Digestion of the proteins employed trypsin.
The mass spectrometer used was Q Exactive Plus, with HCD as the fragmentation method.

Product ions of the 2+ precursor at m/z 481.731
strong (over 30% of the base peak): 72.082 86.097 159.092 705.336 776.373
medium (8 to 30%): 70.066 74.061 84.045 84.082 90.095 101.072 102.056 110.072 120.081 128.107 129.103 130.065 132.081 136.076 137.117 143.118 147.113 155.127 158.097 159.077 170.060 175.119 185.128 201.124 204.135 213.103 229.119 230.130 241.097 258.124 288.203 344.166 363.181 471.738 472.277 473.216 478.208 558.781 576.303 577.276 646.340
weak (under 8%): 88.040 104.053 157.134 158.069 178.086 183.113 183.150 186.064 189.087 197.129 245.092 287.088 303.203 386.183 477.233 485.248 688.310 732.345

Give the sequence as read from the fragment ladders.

Precursor neutral mass is 961.447 Da (m/z 481.731, charge state 2+).

y-ion series, C-terminus onward, starting at 19.018 (water plus a proton):
y1 175.119: +156.101 = R
y3 363.181: +188.062 = a gap consistent with G + M, or S + T
y4 478.208: +115.027 = D
y5 577.276: +99.068 = V
y6 705.336: +128.060 = Q
y7 776.373: +71.037 = A
From the end of the y ladder to the whole peptide (MH+): 186.08 = W

Reading the b ions from the N-terminus, with a proton (1.007) as the start:
b2 258.124: +257.117 = a gap consistent with A + W, or E + Q
b3 386.183: +128.059 = Q
b4 485.248: +99.065 = V

Reading, N- to C-terminus: WAQVD[188.062 Da]R (unresolved stretches are given as masses).

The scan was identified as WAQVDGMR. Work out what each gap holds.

GM accounts for the 188.062 gap (calc. 188.062).
Its calculated mass is 961.444 Da, and the precursor gives 961.447.

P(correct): 0.99
Annotated peaks: 72.082 = imm V | 84.045 = imm Q-NH3 | 88.040 = imm D | 101.072 = imm Q | 104.053 = imm M | 159.092 = imm W | 175.119 = y1 | 230.130 = a2 | 258.124 = b2 | 344.166 = y6-H2O^2+ | 363.181 = y3 | 386.183 = b3 | 473.216 = parent-NH3^2+ | 478.208 = y4 | 485.248 = b4 | 577.276 = y5 | 688.310 = y6-NH3 | 705.336 = y6 | 776.373 = y7